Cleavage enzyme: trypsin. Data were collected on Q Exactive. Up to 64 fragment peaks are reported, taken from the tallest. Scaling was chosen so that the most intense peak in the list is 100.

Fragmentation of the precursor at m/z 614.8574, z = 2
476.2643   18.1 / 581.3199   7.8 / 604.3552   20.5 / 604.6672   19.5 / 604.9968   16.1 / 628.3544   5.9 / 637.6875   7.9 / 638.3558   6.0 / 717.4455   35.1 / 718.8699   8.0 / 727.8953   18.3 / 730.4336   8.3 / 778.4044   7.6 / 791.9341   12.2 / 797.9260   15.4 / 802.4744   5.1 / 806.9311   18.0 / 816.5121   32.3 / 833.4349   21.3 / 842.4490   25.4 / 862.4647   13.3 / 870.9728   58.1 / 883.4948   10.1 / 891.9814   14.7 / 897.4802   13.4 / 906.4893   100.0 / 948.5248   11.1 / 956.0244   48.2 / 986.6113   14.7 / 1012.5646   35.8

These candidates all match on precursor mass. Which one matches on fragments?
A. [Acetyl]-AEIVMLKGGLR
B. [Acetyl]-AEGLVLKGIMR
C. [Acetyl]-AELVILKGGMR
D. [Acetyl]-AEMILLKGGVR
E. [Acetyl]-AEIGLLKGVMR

Option B: [Acetyl]-AEGLVLKGIMR.

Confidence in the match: confident
Fragment annotation:
m/z 476.2643: y4
m/z 604.3552: y5
m/z 717.4455: y6
m/z 816.5121: y7
m/z 986.6113: y9